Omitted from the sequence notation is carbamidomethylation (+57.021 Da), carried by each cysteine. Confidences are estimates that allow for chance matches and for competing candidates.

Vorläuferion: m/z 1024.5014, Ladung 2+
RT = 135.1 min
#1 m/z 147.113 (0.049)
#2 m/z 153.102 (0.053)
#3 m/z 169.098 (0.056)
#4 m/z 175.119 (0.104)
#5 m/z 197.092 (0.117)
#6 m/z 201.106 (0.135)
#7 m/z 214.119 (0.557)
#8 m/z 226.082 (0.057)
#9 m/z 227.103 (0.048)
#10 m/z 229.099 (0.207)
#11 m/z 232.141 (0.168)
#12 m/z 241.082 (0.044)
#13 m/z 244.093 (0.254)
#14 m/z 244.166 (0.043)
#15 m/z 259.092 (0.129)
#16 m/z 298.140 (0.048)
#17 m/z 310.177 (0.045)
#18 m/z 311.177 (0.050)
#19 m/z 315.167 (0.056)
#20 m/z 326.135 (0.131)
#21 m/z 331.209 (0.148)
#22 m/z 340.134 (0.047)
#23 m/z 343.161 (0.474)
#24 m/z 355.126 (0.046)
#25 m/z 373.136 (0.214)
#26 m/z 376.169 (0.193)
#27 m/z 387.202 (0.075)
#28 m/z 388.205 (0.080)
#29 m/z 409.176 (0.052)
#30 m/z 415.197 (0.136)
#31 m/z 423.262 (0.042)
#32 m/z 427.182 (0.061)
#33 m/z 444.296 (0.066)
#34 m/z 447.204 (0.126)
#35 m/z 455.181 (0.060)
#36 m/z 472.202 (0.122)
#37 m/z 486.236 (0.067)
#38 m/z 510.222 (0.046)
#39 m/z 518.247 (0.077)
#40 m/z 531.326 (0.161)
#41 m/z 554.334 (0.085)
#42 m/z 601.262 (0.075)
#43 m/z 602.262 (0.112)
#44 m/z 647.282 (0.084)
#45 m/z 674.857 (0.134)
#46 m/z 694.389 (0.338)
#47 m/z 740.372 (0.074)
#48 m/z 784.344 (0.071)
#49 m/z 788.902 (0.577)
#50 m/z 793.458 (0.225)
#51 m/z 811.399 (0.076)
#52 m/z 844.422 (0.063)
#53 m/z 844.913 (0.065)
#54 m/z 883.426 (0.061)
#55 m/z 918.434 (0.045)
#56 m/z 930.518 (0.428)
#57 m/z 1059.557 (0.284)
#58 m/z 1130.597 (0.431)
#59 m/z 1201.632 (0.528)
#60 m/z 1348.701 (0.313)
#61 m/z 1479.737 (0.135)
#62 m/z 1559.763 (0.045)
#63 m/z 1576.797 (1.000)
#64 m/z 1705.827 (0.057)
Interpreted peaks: 175.12 = y1, 197.09 = b2-NH3, 201.11 = internal PM-CO, 214.12 = b2, 226.08 = internal NE-H2O, 227.10 = internal EP, 229.10 = internal PM, 232.14 = y2, 241.08 = internal EE-H2O, 244.09 = internal NE, 259.09 = internal EE, 315.17 = a3, 326.14 = b3-NH3, 331.21 = y3, 343.16 = b3, 355.13 = internal NEE-H2O, 373.14 = internal NEE, 376.17 = internal PMF, 444.30 = y4, 447.20 = internal PMFA, 455.18 = b4-NH3, 472.20 = b4, 518.25 = internal PMFAA, 531.33 = y5, 647.28 = internal PMFAAE, 674.86 = y12^2+, 694.39 = y6, 740.37 = y13^2+, 788.90 = y14^2+, 793.46 = y7, 844.42 = y15-H2O^2+, 844.91 = y15-NH3^2+, 930.52 = y8, 1059.56 = y9, 1130.60 = y10, 1201.63 = y11, 1348.70 = y12, 1479.74 = y13, 1559.76 = y14-NH3, 1576.80 = y14, 1705.83 = y15
Interpretation: VNEEPMFAAEHVYSIVGR - 0.99
Chemical formula: C91H138N24O28S | Monoisotopic mass: 2046.9833 Da | Matched intensity: 85% | Cleavages seen: 16 of 17 | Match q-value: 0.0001 | Observed mass: 2046.988 Da

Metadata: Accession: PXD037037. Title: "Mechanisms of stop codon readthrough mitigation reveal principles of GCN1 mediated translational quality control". Species in the dataset: Caenorhabditis elegans and Homo sapiens. The peptides result from digestion with trypsin. Acquired on Q Exactive HF with HCD.